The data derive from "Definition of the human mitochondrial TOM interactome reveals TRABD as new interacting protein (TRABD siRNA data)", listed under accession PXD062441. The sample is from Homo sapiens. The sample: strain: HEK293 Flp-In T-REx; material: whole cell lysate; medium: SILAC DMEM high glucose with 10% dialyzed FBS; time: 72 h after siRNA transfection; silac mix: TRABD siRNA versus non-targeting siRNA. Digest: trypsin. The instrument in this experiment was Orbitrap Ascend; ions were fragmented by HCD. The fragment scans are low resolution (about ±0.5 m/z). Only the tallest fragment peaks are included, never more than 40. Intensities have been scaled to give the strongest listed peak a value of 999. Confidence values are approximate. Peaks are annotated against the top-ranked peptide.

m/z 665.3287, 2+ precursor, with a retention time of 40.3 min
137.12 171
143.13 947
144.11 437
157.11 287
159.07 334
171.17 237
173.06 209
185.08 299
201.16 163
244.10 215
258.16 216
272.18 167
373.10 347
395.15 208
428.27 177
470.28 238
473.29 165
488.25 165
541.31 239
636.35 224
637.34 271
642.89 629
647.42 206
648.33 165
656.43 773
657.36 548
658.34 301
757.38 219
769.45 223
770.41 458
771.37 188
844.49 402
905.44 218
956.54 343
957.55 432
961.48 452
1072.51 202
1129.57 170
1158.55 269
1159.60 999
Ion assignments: 473.29 -> y4, 757.38 -> y7, 844.49 -> y8, 957.55 -> y9, 1072.51 -> y10, 1129.57 -> y11, 201.16 -> b2, 258.16 -> b3, 373.10 -> b4, 137.12 -> y1-H2O, 470.28 -> y9-H2O 2+, 1158.55 -> b12-NH3, 173.06 -> a2, 656.43 -> precursor-H2O 2+
ID: AEGDISNVANGFK[Label:13C(6)15N(2)]
Estimated probability: 0.99
Next best: n/a
Modified residues: a heavy SILAC label on K13; Formula: C50[13C]6H88N14[15N]2O21; Precursor error: -1.8 ppm; Cleavages seen: 6 of 12; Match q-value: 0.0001; Protein match: Ataxin-10 (ATXN10, Q9UBB4); Location: 359-371; Neutral mass: 1328.643 Da